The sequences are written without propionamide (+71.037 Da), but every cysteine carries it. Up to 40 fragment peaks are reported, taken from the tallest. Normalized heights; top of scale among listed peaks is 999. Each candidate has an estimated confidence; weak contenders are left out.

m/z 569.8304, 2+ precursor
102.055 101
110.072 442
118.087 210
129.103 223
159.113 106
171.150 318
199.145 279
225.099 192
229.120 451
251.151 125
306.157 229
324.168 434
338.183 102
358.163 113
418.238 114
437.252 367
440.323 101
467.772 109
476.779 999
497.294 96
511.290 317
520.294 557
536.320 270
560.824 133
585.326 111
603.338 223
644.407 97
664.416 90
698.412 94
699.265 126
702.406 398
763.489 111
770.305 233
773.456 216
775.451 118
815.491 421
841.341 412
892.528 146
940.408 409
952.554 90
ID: VSHLVKVEEV (high, 99%)
Monoisotopic mass: 1137.6394 Da; Precursor error: +6.0 ppm; Share of listed intensity explained: 72%; Cleavages seen: 9 of 9; From protein: Large ribosomal subunit protein uL30 (rpmD, A0A1M6G9H4); Neutral mass: 1137.646 Da
Fragment annotation: y8++ (476.779), y9++ (520.294), y2-H2O (229.120), immonium H (110.072), b3 (324.168), y7 (815.491), y6 (702.406), b4 (437.252), b9++ (511.290), b5 (536.320), b3-H2O (306.157), y5 (603.338), y1 (118.087), internal-SH (225.099), b8 (892.528), parent-H2O++ (560.824), internal-HL (251.151), y3-H2O (358.163), b7 (763.489), y5-H2O (585.326), y8-H2O++ (467.772), a2 (159.113), internal-SHL (338.183), immonium E (102.055), internal-LVKV (440.323), y8 (952.554), b6 (664.416)

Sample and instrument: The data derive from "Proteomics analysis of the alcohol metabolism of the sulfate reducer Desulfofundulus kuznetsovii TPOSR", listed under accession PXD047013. The sample analysed here came from Desulfofundulus sp. TPOSR. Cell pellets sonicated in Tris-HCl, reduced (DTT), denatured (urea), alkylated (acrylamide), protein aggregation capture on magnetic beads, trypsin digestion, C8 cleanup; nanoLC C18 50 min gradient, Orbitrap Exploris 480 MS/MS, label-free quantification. Recorded for this sample: strain: TPOSR (DSM 110707); genome: GCF_011393055.1; material: cells; treatment: lactate (20 mM) as electron donor; time: mid-exponential phase. The proteins were cleaved with trypsin. The instrument was Orbitrap Exploris 480, and the fragmentation method was HCD.